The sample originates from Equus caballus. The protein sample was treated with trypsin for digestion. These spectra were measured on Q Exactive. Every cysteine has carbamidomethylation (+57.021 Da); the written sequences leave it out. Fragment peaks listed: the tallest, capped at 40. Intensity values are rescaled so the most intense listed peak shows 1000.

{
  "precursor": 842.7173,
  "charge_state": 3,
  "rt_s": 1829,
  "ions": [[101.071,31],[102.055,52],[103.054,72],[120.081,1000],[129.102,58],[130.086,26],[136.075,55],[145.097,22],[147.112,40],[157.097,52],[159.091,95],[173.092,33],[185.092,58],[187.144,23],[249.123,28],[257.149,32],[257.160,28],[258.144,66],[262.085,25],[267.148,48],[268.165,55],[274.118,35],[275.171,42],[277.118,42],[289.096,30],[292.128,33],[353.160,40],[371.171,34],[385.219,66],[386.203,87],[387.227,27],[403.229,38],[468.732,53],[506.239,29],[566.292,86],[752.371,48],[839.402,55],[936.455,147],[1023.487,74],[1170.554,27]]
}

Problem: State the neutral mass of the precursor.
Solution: Computed: 2525.130 Da. Method: (m/z − 1.00728) × 3.

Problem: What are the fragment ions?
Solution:
y1 +K	147.112
y2 +Q	275.171
y3 +Q	403.229
y4 +Y	566.292
y5 +W	752.371
y6 +S	839.402
y7 +P	936.455
y7++	468.732
y8 +S	1023.487
y9 +F	1170.554
b2 +AT	173.092
b4 +LT	387.227
y1-H2O	129.102
y1-NH3	130.086
y2-H2O	257.160
y2-NH3	258.144
y3-H2O	385.219
y3-NH3	386.203
b3-H2O	268.165
a2	145.097
internal SP-CO	157.097
internal SP	185.092
internal FE-CO	249.123
internal TC	262.085
internal SW	274.118
internal FE	277.118
internal CQ	289.096
internal YQ	292.128
internal PSW-H2O	353.160
internal PSW	371.171
Imm-Q	101.071
Imm-E	102.055
Imm-F	120.081
Imm-Y	136.075
Imm-W	159.091

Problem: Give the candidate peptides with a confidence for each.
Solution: ATLTCQGSNFEFFSPSWYQQK (0.99)

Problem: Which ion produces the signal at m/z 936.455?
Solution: The m/z 936.455 peak is y7, meaning the last 7 residues (PSWYQQK), charge 1+.

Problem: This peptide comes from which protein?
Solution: Immmunoglobulin lambda light chain variable region (IGL, A0A0A1E4U0), residues 37 to 57.

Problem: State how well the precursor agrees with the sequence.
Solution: Theoretical m/z 842.7180; mass error -0.8 ppm.